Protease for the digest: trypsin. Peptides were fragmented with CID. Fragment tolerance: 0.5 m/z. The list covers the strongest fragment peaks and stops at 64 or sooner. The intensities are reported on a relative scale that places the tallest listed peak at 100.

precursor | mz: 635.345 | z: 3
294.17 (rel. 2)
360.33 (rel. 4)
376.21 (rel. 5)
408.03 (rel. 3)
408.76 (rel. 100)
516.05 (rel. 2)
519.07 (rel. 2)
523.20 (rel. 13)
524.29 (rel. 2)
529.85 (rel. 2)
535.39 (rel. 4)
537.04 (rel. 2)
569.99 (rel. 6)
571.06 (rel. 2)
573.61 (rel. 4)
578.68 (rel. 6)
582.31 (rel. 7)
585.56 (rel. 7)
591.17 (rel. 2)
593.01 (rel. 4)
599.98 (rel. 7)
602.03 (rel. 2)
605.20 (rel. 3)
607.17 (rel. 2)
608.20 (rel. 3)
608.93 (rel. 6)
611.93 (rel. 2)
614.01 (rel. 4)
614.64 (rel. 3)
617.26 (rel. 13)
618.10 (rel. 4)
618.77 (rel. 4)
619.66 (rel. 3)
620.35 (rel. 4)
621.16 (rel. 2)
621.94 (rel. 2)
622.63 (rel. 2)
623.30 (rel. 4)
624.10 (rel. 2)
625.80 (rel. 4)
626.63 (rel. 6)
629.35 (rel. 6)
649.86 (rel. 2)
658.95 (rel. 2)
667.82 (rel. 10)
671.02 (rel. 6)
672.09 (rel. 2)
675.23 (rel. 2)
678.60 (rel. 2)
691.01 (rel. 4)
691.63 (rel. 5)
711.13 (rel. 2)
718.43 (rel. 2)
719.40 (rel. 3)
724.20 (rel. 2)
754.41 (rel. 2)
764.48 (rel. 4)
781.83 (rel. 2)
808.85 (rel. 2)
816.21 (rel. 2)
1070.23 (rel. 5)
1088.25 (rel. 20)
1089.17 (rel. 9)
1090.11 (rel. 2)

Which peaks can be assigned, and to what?
376.21 y1 +K(tmt), 523.20 y2 +F, 719.40 y4 +PV, 408.76 y5++ +P, 516.05 y7++ +SQ, 573.61 y8++ +D, 617.26 y9++ +S, 667.82 y10++ +T, 724.20 y11++ +L, 781.83 y12++ +D, 569.99 b5, 671.02 b6 +T, 1088.25 b10, 605.20 y3-NH3, 524.29 y2 M+1, 571.06 b5 M+1, 672.09 b6 M+1, 1089.17 b10 M+1

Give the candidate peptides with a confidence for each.
LDLDLTSDSQPPVFK(tmt)
Match confidence: 99%